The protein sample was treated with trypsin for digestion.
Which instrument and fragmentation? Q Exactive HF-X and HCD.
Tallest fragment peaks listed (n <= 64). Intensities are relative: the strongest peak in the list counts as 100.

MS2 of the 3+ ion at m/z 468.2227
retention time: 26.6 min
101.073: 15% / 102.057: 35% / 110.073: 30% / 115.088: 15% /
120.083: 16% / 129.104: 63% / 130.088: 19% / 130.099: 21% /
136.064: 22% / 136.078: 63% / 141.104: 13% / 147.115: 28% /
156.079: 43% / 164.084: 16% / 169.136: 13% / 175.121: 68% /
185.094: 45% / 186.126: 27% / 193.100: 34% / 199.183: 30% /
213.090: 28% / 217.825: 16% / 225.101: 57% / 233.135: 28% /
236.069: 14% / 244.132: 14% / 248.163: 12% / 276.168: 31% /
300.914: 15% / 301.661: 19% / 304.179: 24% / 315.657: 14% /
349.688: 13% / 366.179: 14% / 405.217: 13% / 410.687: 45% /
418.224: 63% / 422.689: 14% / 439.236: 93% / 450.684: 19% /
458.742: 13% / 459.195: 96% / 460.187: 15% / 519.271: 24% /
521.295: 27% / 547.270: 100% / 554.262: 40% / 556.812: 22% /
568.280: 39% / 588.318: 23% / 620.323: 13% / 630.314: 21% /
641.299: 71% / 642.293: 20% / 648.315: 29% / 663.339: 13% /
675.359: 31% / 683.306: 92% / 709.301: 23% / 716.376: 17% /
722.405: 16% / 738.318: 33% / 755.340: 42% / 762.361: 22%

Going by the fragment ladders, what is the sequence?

Neutral mass 1401.646 Da (precursor m/z 468.2227, 3+).

y series from the C-terminal end, starting value H2O + H+ (19.018):
y1 175.121: +156.103 = R
y2 276.168: +101.047 = T
y3 439.236: +163.068 = Y
y4 554.262: +115.026 = D
y5 641.299: +87.037 = S
y6 755.340: +114.041 = N
How far from the last y ion to MH+? 647.31 = a stretch that the mass alone does not identify

In the b series, reading runs from the N-terminus and begins at a proton (1.007):
b2 304.179: +303.172 = tentatively F + R, order unknown
b3 418.224: +114.045 = N
b4 547.270: +129.046 = E
b5 648.315: +101.045 = T
b6 762.361: +114.046 = N

From these steps alone: [303.172]NETNSDYTR.

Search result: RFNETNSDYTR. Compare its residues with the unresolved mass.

RF accounts for the 303.172 gap (calc. 303.170).
Calculated mass 1401.627 Da; observed 1401.646 Da.

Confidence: near certain, 99%
Annotated peaks: {"y1 +R": 175.121, "y2 +T": 276.168, "y3 +Y": 439.236, "y4 +D": 554.262, "y5 +S": 641.299, "y6 +N": 755.340, "b2 +RF": 304.179, "b3 +N": 418.224, "b4 +E": 547.270, "b5 +T": 648.315, "b6 +N": 762.361, "y6-NH3": 738.318, "b5-H2O": 630.314, "b5-H2O²⁺": 315.657, "a4": 519.271, "a5": 620.323, "immonium E": 102.057, "immonium F": 120.083, "immonium Y": 136.078}